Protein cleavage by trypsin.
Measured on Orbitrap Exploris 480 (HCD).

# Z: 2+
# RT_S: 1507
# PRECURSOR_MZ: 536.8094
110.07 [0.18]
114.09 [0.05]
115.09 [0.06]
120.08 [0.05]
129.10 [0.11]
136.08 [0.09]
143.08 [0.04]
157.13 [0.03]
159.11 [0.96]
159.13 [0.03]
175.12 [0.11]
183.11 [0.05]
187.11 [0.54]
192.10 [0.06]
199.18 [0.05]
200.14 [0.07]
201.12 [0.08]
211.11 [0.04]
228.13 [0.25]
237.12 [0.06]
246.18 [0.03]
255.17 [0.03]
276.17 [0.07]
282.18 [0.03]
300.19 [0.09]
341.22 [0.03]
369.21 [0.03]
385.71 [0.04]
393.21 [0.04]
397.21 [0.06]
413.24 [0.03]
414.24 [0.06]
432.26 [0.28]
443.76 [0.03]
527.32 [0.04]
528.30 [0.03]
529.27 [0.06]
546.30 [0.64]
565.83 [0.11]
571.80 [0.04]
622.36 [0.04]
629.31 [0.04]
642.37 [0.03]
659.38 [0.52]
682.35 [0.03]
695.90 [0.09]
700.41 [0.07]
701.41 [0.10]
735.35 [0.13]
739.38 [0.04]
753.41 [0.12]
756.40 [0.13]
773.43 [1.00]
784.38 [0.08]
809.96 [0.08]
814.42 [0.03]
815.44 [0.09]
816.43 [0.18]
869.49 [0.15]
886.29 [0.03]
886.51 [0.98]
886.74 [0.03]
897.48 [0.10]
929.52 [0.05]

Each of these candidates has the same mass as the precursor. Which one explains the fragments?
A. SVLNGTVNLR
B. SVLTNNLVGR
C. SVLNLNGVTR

The answer is C. Match counts for b and y ions: 8 for A, 6 for B and 12 for C.

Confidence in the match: very high, 99%
Annotated peaks: 159.11 [a2], 175.12 [y1], 183.11 [VT-H2O internal], 187.11 [b2], 200.14 [LN-CO internal], 201.12 [VT internal], 228.13 [LN internal], 276.17 [y2], 282.18 [b3-H2O], 300.19 [b3], 341.22 [LNL internal], 397.21 [b4-NH3], 414.24 [b4], 432.26 [y4], 443.76 [y8 2+], 527.32 [b5], 528.30 [precursor-NH3 2+], 529.27 [y5-NH3], 546.30 [y5], 659.38 [y6], 756.40 [y7-NH3], 773.43 [y7], 869.49 [y8-NH3], 886.51 [y8]